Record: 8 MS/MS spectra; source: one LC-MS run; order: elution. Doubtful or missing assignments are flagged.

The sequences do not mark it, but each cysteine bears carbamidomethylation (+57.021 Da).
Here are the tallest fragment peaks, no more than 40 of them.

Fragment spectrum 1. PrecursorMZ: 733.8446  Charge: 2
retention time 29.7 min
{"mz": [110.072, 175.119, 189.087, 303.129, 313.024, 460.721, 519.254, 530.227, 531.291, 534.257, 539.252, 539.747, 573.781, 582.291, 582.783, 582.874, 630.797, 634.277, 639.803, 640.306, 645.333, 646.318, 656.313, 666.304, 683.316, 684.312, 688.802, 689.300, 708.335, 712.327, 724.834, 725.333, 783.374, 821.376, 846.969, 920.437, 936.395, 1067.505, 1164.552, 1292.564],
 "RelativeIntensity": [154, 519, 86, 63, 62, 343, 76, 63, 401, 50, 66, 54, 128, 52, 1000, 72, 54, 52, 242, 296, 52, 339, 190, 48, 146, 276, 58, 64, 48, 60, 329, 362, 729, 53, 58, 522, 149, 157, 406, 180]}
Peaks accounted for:
m/z 175.119: y1
m/z 531.291: y4
m/z 646.318: y5
m/z 783.374: y6
m/z 920.437: y7
m/z 460.721: y7(2+)
m/z 1067.505: y8
m/z 534.257: y8(2+)
m/z 1164.552: y9
m/z 582.783: y9(2+)
m/z 639.803: y10(2+)
m/z 683.316: y11(2+)
m/z 189.087: b2
m/z 303.129: b3
m/z 684.312: b6
m/z 821.376: b7
m/z 936.395: b8
m/z 1292.564: b11
m/z 573.781: y9-H2O(2+)
m/z 630.797: y10-H2O(2+)
m/z 530.227: b5-NH3
m/z 666.304: b6-H2O
m/z 656.313: a6
m/z 724.834: precursor-H2O(2+)
m/z 725.333: precursor-NH3(2+)
m/z 634.277: internal PFHHD
m/z 110.072: immonium H
m/z 640.306: y10(2+) M+1
Proposed sequence: TSNPFHHDQLDR (0.99)
From protein: Cyclin-dependent kinase 19 (CDK19, Q9BWU1); Precursor neutral mass: 1465.675 Da

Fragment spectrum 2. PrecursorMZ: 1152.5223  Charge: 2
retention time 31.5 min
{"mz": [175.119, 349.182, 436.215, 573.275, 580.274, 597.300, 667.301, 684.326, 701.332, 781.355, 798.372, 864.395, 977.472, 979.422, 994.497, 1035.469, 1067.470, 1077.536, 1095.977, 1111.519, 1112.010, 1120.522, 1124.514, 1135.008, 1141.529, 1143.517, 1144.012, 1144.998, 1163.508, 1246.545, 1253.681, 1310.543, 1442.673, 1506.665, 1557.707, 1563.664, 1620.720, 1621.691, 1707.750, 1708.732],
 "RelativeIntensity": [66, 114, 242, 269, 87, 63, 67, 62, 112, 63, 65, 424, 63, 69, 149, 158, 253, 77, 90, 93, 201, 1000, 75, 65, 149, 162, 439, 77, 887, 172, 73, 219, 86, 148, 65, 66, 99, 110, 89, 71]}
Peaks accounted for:
m/z 175.119: y1
m/z 349.182: y3
m/z 436.215: y4
m/z 573.275: y5
m/z 701.332: y6
m/z 864.395: y7
m/z 979.422: y8
m/z 1163.508: y10
m/z 1310.543: y11
m/z 1506.665: y13
m/z 1620.720: y15
m/z 1707.750: y16
m/z 1067.470: y21(2+)
m/z 1095.977: y22(2+)
m/z 597.300: b7
m/z 684.326: b8
m/z 798.372: b10
m/z 994.497: b12
m/z 1141.529: b13
m/z 1246.545: y11-CH4SO
m/z 1442.673: y13-CH4SO
m/z 1035.469: y21-CH4SO(2+)
m/z 580.274: b7-NH3
m/z 667.301: b8-NH3
m/z 781.355: b10-NH3
m/z 977.472: b12-NH3
m/z 1077.536: b13-CH4SO
m/z 1124.514: b13-NH3
m/z 1120.522: precursor-CH4SO(2+)
m/z 1143.517: precursor-H2O(2+)
m/z 1144.012: precursor-NH3(2+)
Proposed sequence: LGPSGANSGGPVM[Oxidation]PSDYQHSSSR (0.99)
From protein: Cyclin-dependent kinase 19 (CDK19, Q9BWU1); Precursor neutral mass: 2303.030 Da

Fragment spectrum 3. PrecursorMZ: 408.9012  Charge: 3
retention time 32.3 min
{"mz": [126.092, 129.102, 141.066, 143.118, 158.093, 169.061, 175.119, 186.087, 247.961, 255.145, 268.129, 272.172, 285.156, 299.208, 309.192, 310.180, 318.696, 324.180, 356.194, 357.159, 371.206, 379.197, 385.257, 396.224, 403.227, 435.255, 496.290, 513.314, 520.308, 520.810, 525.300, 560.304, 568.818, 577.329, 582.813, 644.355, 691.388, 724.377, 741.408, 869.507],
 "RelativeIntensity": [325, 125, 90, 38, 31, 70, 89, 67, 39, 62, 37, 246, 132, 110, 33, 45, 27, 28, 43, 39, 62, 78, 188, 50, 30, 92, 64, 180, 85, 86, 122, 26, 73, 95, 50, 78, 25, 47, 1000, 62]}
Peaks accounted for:
m/z 175.119: y1
m/z 272.172: y2
m/z 385.257: y3
m/z 513.314: y4
m/z 644.355: y5
m/z 741.408: y6
m/z 371.206: y6(2+)
m/z 869.507: y7
m/z 435.255: y7(2+)
m/z 356.194: b3
m/z 158.093: y1-NH3
m/z 255.145: y2-NH3
m/z 496.290: y4-NH3
m/z 724.377: y6-NH3
m/z 403.227: precursor-NH3(3+)
m/z 357.159: internal PMQ
Proposed sequence: [Acetyl]-ANKKPMQLPR (0.55); ANK[Acetyl]KPMQLPR (0.40)
From protein: Cyclin-dependent kinase 19 (CDK19, Q9BWU1); Precursor neutral mass: 1223.682 Da

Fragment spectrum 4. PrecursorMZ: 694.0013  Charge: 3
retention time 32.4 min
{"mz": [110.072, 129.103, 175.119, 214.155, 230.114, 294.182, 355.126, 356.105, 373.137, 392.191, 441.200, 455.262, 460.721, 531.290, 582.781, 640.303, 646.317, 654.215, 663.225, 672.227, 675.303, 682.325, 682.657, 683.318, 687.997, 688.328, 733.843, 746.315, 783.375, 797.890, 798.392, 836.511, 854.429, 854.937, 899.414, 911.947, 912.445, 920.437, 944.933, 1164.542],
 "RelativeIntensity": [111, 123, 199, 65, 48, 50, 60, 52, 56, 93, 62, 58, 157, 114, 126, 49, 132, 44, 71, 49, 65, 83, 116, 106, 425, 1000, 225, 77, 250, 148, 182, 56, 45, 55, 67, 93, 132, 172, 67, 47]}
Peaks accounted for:
m/z 175.119: y1
m/z 531.290: y4
m/z 646.317: y5
m/z 783.375: y6
m/z 392.191: y6(2+)
m/z 920.437: y7
m/z 460.721: y7(2+)
m/z 582.781: y9(2+)
m/z 683.318: y11(2+)
m/z 733.843: y12(2+)
m/z 797.890: y13(2+)
m/z 854.429: y14(2+)
m/z 911.947: y15(2+)
m/z 373.137: b3
m/z 355.126: b3-H2O
m/z 356.105: b3-NH3
m/z 899.414: b8-NH3
m/z 640.303: b11-H2O(2+)
m/z 944.933: b16-NH3(2+)
m/z 230.114: a2
m/z 687.997: precursor-H2O(3+)
m/z 688.328: precursor-NH3(3+)
m/z 110.072: immonium H
m/z 798.392: y13(2+) M+1
m/z 854.937: y14(2+) M+1
m/z 912.445: y15(2+) M+1
Proposed sequence: QEDIKTSNPFHHDQLDR (0.99)
From protein: Cyclin-dependent kinase 19 (CDK19, Q9BWU1); Precursor neutral mass: 2078.982 Da

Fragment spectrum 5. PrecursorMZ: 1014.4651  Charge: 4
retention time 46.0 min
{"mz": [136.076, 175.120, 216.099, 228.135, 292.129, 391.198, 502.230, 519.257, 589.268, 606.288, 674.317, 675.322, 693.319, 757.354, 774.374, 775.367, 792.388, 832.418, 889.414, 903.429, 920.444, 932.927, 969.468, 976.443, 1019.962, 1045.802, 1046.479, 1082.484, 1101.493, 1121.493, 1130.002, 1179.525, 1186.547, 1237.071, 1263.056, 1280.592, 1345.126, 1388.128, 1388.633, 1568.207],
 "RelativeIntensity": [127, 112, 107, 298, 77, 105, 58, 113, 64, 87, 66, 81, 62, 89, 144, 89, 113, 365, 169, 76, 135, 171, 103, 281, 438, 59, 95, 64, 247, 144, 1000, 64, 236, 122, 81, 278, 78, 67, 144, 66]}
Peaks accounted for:
m/z 175.120: y1
m/z 832.418: y7
m/z 969.468: y8
m/z 674.317: y11(2+)
m/z 889.414: y15(2+)
m/z 932.927: y16(2+)
m/z 976.443: y17(2+)
m/z 1019.962: y18(2+)
m/z 1101.493: y19(2+)
m/z 1130.002: y20(2+)
m/z 1186.547: y21(2+)
m/z 1237.071: y22(2+)
m/z 1280.592: y23(2+)
m/z 1388.128: y25(2+)
m/z 228.135: b2
m/z 391.198: b3
m/z 519.257: b4
m/z 606.288: b5
m/z 693.319: b6
m/z 792.388: b7
m/z 920.444: b8
m/z 1121.493: y20-NH3(2+)
m/z 502.230: b4-NH3
m/z 589.268: b5-NH3
m/z 774.374: b7-H2O
m/z 775.367: b7-NH3
m/z 903.429: b8-NH3
m/z 1046.479: b10-H2O
m/z 216.099: internal QS
m/z 292.129: internal YQ
m/z 136.076: immonium Y
m/z 1388.633: y25(2+) M+1
Proposed sequence: LNYQSSVQGSSQSQSTLGYSSSSQQSSQYHPSHQAHR picked at isotope +1 (0.85); something unlisted (0.15)
From protein: Cyclin-dependent kinase 19 (CDK19, Q9BWU1); Precursor neutral mass: 4053.831 Da (M+1 peak)

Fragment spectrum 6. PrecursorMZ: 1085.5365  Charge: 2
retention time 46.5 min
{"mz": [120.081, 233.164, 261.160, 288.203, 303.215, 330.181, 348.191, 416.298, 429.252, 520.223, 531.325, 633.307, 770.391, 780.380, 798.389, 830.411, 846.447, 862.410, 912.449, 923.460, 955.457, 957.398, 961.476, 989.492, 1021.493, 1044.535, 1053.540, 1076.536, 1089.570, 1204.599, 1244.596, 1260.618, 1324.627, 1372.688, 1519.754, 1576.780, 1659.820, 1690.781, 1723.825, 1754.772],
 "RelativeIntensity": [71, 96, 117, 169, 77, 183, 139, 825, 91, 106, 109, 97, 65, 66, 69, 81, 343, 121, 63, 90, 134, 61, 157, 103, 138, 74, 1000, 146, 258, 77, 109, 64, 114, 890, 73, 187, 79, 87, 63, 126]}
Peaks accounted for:
m/z 303.215: y2
m/z 416.298: y3
m/z 531.325: y4
m/z 846.447: y6
m/z 961.476: y7
m/z 1089.570: y8
m/z 1204.599: y9
m/z 1372.688: y11
m/z 1519.754: y12
m/z 1576.780: y13
m/z 1723.825: y14
m/z 862.410: y14(2+)
m/z 955.457: y16(2+)
m/z 261.160: b2
m/z 348.191: b3
m/z 798.389: b7
m/z 1324.627: b12
m/z 1754.772: b15
m/z 1659.820: y14-CH4SO
m/z 830.411: y14-CH4SO(2+)
m/z 923.460: y16-CH4SO(2+)
m/z 330.181: b3-H2O
m/z 429.252: b4-H2O
m/z 633.307: b6-H2O
m/z 780.380: b7-H2O
m/z 1690.781: b15-CH4SO
m/z 233.164: a2
m/z 770.391: a7
m/z 1053.540: precursor-CH4SO(2+)
m/z 1076.536: precursor-H2O(2+)
m/z 120.081: immonium F
Proposed sequence: IFSVM[Oxidation]GFPADKDWEDIRK (0.99)
From protein: Cyclin-dependent kinase 19 (CDK19, Q9BWU1); Precursor neutral mass: 2169.058 Da

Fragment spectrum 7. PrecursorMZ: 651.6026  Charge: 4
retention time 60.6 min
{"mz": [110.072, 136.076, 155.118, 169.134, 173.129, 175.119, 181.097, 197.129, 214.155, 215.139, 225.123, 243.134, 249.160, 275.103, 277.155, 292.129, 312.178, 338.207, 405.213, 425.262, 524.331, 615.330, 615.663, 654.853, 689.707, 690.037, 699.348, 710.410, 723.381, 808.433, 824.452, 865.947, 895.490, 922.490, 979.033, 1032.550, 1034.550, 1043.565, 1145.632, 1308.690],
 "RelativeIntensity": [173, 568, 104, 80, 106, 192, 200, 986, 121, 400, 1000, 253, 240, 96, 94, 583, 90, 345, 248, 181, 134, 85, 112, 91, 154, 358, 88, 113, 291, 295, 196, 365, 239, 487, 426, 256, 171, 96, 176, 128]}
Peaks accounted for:
m/z 175.119: y1
m/z 312.178: y2
m/z 425.262: y3
m/z 524.331: y4
m/z 710.410: y5
m/z 824.452: y6
m/z 895.490: y7
m/z 1032.550: y8
m/z 1145.632: y9
m/z 1308.690: y10
m/z 654.853: y10(2+)
m/z 723.381: y11(2+)
m/z 808.433: y13(2+)
m/z 865.947: y14(2+)
m/z 922.490: y15(2+)
m/z 615.330: y15(3+)
m/z 979.033: y16(2+)
m/z 243.134: b2
m/z 1034.550: y17-NH3(2+)
m/z 225.123: b2-H2O
m/z 338.207: b3-H2O
m/z 215.139: a2
m/z 249.160: internal LY-CO
m/z 277.155: internal LY
m/z 292.129: internal YQ
m/z 405.213: internal LYQ
m/z 110.072: immonium H
m/z 136.076: immonium Y
m/z 615.663: y15(3+) M+1
Proposed sequence: [Acetyl]-SLLYQILDGIHYLHANWVLHR (0.99)
Precursor neutral mass: 2602.381 Da

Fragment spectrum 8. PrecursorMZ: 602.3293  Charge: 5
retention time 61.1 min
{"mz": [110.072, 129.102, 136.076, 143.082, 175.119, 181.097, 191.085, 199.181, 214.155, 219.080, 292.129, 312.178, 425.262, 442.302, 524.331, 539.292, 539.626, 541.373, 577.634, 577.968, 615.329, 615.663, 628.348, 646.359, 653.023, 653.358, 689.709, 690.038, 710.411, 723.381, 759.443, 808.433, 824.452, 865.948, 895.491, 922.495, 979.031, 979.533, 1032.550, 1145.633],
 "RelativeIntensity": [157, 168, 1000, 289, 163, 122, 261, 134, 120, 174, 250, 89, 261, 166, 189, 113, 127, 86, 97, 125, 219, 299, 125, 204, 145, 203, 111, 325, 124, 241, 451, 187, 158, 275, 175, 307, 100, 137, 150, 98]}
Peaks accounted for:
m/z 175.119: y1
m/z 312.178: y2
m/z 425.262: y3
m/z 524.331: y4
m/z 710.411: y5
m/z 824.452: y6
m/z 895.491: y7
m/z 1032.550: y8
m/z 1145.633: y9
m/z 723.381: y11(2+)
m/z 808.433: y13(2+)
m/z 539.292: y13(3+)
m/z 865.948: y14(2+)
m/z 577.634: y14(3+)
m/z 615.329: y15(3+)
m/z 979.031: y16(2+)
m/z 653.023: y16(3+)
m/z 219.080: b2
m/z 646.359: b6
m/z 759.443: b7
m/z 628.348: b6-H2O
m/z 979.533: b17-NH3(2+)
m/z 191.085: a2
m/z 292.129: internal YQ
m/z 442.302: internal KSLL
m/z 110.072: immonium H
m/z 136.076: immonium Y
m/z 539.626: y13(3+) M+1
m/z 577.968: y14(3+) M+1
m/z 615.663: y15(3+) M+1
m/z 653.358: y16(3+) M+1
Proposed sequence: SMVKSLLYQILDGIHYLHANWVLHR picked at isotope +1 (0.90)
From protein: Cyclin-dependent kinase 19 (CDK19, Q9BWU1); Precursor neutral mass: 3006.610 Da (M+1 peak)

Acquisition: Biological source: Homo sapiens. Proteolysis was carried out with trypsin. Tandem mass spectra were obtained by HCD.